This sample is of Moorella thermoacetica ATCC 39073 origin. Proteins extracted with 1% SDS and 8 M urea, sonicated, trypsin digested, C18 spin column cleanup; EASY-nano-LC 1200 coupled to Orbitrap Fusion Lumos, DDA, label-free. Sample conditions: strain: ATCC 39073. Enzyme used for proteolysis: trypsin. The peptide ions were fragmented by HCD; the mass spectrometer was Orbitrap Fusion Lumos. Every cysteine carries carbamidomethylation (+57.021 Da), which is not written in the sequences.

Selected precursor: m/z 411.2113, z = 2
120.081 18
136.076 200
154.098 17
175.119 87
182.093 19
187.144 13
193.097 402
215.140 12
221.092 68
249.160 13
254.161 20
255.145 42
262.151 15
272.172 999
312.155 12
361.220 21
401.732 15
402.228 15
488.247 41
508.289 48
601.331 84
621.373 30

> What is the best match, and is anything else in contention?
GYLTDPR - secure, 98%

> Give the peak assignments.
imm. Y = 136.076, y1 = 175.119, int LT-CO = 187.144, a2 = 193.097, int LT = 215.140, b2 = 221.092, y2-H2O = 254.161, y2-NH3 = 255.145, y2 = 272.172, y4 = 488.247, y5 = 601.331

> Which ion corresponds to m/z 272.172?
The ion y2 gives the peak at m/z 272.172; it corresponds to the last 2 residues (PR), charge 1+.

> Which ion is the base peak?
The ion at m/z 272.172 is y2, corresponding to the last 2 residues (PR), charge 1+.

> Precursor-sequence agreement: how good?
m/z (calc) = 411.2112; error = +0.2 ppm.

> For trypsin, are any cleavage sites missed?
No missed sites.